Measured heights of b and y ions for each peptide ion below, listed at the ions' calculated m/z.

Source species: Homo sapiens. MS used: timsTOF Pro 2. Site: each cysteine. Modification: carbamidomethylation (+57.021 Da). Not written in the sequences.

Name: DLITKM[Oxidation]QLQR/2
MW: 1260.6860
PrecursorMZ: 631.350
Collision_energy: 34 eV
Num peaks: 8
229.1183 24 b(2)
342.2024 38 b(3)
443.2500 32 b(4)
571.3450 73 b(5)
691.3556 100 y(5)
920.4982 77 y(7)
959.5230 13 b(8)
1033.5823 20 y(8)

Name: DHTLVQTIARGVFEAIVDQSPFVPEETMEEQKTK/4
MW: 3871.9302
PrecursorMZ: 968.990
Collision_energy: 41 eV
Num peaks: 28
376.2554 25 y(3)
467.2249 22 b(4)
497.7473 19 y(8)^2+
566.2933 29 b(5)
646.3595 45 b(12)^2+
675.3163 100 y(11)^2+
694.3519 23 b(6)
819.9335 59 b(15)^2+
846.9111 50 y(14)^2+
890.4271 19 y(15)^2+
893.4397 44 y(7)
908.4836 64 b(8)
926.0098 34 b(17)^2+
983.5233 34 b(18)^2+
994.4874 10 y(8)
1011.9698 43 y(17)^2+
1047.5526 48 b(19)^2+
1061.5040 42 y(18)^2+
1091.0686 52 b(20)^2+
1118.0461 23 y(19)^2+
1139.5950 32 b(21)^2+
1192.6433 12 b(11)
1213.1292 32 b(22)^2+
1262.6633 14 b(23)^2+
1291.6201 5 y(22)^2+
1291.7117 18 b(12)
1349.6254 22 y(11)
1440.2323 28 b(26)^2+

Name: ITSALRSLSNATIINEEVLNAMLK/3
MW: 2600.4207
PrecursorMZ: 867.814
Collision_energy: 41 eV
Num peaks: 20
462.2745 59 y(4)
576.3174 34 y(5)
608.3383 73 b(12)^2+
637.3447 71 y(11)^2+
689.4014 48 y(6)
744.4105 74 y(13)^2+
788.4698 100 y(7)
907.4863 7 b(17)^2+
917.5125 36 y(8)
929.5414 36 b(9)
1043.5844 45 b(10)
1046.5551 52 y(9)
1160.5980 90 y(10)
1171.6228 97 b(22)^2+
1194.1517 67 y(22)^2+
1215.6692 7 b(12)
1273.6820 45 y(11)
1328.7533 34 b(13)
1386.7661 18 y(12)
1441.8373 33 b(14)